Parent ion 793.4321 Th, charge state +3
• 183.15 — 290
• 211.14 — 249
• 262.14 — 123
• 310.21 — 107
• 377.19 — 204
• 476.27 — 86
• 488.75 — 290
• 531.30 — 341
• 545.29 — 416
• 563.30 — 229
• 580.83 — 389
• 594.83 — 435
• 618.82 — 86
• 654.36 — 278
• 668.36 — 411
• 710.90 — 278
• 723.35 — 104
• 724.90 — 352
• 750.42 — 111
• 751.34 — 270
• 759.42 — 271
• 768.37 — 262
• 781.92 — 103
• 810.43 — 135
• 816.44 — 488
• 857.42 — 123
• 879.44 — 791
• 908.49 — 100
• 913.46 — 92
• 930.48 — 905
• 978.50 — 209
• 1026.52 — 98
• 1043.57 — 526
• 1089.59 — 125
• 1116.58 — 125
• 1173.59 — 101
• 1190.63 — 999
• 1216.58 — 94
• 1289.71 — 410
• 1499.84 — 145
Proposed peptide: YGRPGGYKPIVFINGPVSTLDK
Confidence: 0.99
Theoretical neutral mass: 2377.2794 Da
Share of listed intensity explained: 77%
Bond coverage: 13 of 21
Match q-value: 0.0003
Peak identities: 1190.63 is y11, 930.48 is y9, 879.44 is b8, 1043.57 is y10, 816.44 is y8, 594.83 is b11++, 545.29 is b10++, 668.36 is b12++, 1289.71 is y12, 724.90 is b13++, 488.75 is b9++, 183.15 is internal PI-CO, 759.42 is y7, 751.34 is b7, 211.14 is internal PI, 563.30 is y5, 377.19 is b3, 1499.84 is y14, 810.43 is b15++, 262.14 is y2, 750.42 is y14++, 310.21 is internal PIV, 723.35 is a7, 781.92 is b14++, 908.49 is b17++, 913.46 is y9-NH3, 476.27 is y4

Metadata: Biological source: Arabidopsis thaliana. Digestion was done with trypsin.